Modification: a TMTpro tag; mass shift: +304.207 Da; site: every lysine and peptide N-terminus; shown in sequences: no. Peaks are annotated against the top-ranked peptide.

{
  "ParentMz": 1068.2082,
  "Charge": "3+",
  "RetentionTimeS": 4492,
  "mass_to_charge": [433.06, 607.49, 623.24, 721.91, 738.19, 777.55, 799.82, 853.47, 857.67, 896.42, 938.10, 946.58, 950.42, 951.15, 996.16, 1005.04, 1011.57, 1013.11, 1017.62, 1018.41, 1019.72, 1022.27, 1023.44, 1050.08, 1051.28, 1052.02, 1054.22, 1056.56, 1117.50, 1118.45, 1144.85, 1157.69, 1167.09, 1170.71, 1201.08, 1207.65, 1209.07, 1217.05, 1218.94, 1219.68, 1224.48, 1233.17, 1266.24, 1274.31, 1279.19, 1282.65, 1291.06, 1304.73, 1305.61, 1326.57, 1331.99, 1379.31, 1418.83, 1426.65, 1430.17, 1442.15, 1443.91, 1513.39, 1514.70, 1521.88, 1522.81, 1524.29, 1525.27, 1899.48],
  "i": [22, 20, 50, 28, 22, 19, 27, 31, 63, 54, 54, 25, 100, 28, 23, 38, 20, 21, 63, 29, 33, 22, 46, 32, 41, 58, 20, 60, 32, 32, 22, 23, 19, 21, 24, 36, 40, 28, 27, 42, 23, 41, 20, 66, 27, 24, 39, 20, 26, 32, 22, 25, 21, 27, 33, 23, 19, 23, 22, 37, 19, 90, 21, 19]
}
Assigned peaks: 607.49 b5++, 623.24 y3+, 721.91 b7++, 738.19 y4+, 799.82 b9++, 853.47 y5+, 857.67 b10++, 938.10 y14++, 950.42 b12++, 1011.57 b3-NH3+, 1117.50 y7+, 1233.17 b16++, 1291.06 b17++, 1326.57 b18++
Top candidate: KQYANDNGVDGEWTYDDATK (secure, 99%)
Modified residues: only the fixed ones | Chemical formula: C122[13C]21H215N29[15N]6O47 | Matched intensity: 26% | Bonds covered: 11 of 19 | From protein: Immunoglobulin G-binding protein G (spg, P06654) | Residues: 257-276 | Peptide ends: one end was not made by the enzyme | Stretches of unproven order: K1-N5, G8-V9, G11-E12, T14-Y15, T19-K20

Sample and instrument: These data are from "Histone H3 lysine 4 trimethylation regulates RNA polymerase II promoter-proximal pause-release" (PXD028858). The sample under study is from Mus musculus. Conditions of this sample: strain: E14 embryonic stem cells, DPY30-mAID; material: cells; extract: immunoprecipitate; mixed conditions: vehicle (DMSO) 0 h and auxin 8 h; anti-RNA polymerase II and IgG control pull-downs. Enzyme used for proteolysis: trypsin. The instrument in this experiment was Orbitrap Fusion Lumos; ions were fragmented by CID. The fragment scans are low resolution (about ±0.5 m/z).